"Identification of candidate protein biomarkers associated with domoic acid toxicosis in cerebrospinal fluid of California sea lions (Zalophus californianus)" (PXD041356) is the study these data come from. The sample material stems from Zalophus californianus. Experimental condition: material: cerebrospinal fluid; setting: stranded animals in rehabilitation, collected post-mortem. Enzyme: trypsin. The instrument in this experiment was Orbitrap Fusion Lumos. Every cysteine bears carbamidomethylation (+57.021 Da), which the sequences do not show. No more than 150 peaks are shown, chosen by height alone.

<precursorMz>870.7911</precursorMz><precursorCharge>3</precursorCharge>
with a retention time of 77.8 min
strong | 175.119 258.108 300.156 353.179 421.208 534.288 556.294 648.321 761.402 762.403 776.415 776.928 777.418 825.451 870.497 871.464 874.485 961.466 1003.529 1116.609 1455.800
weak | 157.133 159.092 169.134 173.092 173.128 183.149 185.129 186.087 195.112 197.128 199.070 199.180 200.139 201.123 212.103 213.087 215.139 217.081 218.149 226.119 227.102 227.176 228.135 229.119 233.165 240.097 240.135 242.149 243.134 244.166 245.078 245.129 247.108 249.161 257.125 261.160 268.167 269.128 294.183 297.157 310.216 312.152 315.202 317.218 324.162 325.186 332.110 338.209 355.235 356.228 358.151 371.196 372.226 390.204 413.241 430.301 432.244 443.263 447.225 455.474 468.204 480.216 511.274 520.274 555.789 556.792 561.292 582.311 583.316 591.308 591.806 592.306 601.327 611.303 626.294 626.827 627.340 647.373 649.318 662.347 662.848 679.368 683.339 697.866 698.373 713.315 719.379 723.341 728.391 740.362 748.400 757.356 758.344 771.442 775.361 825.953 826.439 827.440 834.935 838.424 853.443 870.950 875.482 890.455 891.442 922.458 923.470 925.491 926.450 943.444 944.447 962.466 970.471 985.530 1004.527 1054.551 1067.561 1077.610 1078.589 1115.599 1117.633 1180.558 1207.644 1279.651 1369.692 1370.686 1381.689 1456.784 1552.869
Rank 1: ALDLFSENAPPPELLEIISEDVAK, confident, 99%
Chemical formula: C118H188N26O40
Error: +1.5 ppm
Bonds covered: 15 of 23
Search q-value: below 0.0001
Interpreted peaks: 157.133 is a2 | 185.129 is b2 | 200.139 is y2-H2O | 201.123 is y2-NH3 | 218.149 is y2 | 300.156 is b3 | 317.218 is y3 | 332.110 is int. SED | 413.241 is b4 | 421.208 is int. PPPE | 432.244 is y4 | 561.292 is y5 | 582.311 is int. PELLE | 647.373 is int. PPPELL | 648.321 is y6 | 679.368 is int. PPELLE | 728.391 is y13(2+) | 761.402 is y7 | 762.403 is y7 iso1 | 776.928 is y14(2+) | 825.451 is y15(2+) | 825.953 is y15(2+) iso1 | 874.485 is y8 | 875.482 is y8 iso1 | 943.444 is b9-H2O | 944.447 is b9-NH3 | 961.466 is b9 | 962.466 is b9 iso1 | 985.530 is y9-H2O | 1003.529 is y9 | 1004.527 is y9 iso1 | 1116.609 is y10 | 1455.800 is y13 | 1552.869 is y14
Looks chimeric with: TPEAAAAAIGSVAAAAAVMAAAGIASAGPAK (3+), giving 315.202 is y3 | 372.226 is y4 | 443.263 is y5 | 601.327 is y7 | 683.339 is b8 | 771.442 is y9 | 853.443 is b10